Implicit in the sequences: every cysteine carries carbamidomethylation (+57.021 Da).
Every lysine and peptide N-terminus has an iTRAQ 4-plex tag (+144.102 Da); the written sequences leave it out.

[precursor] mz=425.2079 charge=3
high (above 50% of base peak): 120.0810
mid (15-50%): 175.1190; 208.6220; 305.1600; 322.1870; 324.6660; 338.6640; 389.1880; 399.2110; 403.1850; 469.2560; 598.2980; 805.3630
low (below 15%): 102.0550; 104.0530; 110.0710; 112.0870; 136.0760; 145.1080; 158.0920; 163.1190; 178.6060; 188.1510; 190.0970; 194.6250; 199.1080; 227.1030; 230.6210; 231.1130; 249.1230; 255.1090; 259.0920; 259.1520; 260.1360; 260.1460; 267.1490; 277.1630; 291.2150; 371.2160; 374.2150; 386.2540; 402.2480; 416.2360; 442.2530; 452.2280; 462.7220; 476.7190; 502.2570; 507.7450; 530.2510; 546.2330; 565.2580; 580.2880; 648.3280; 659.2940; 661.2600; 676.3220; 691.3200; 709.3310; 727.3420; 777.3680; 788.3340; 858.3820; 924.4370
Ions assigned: 175.12 y1, 322.19 y2, 469.26 y3, 598.30 y4, 727.34 y5, 858.38 y6, 507.75 y7²⁺, 260.14 b1, 416.24 b2, 208.62 b2²⁺, 676.32 b4, 338.66 b4²⁺, 805.36 b5, 403.19 b5²⁺, 476.72 b6²⁺, 158.09 y1-NH3, 305.16 y2-NH3, 452.23 y3-NH3, 580.29 y4-H2O, 709.33 y5-H2O, 399.21 b2-NH3, 530.25 b3-NH3, 659.29 b4-NH3, 788.33 b5-NH3, 648.33 a4, 777.37 a5, 259.09 internal-EE, 546.23 internal-RMEE, 102.06 imm. E, 104.05 imm. M, 112.09 imm. R-NH3, 120.08 imm. F, 145.11 cleaved tag
Peptide call: DRMEEFFR, 99%
Modified residues: only the fixed ones; Formula: C53[13C]3H84N15[15N]O16S; Calculated monoisotopic mass: 1272.6043 Da; Precursor error: -1.9 ppm; Explained intensity: 70%; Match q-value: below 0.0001; From protein: Zona pellucida-binding protein 2 (Zpbp2, Q6X786); Species: Mus musculus; Observed mass: 1272.602 Da; Order not fixed by the main ion series: none

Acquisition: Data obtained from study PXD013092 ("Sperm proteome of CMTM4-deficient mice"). Organism of origin: Mus musculus. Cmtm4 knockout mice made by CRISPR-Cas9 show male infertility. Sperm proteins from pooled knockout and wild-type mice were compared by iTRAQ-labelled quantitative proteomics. Recorded for this sample: material: sperm; itraq mix: Cmtm4 knockout and wild type. The enzyme used for digestion was trypsin. Measured on Q Exactive.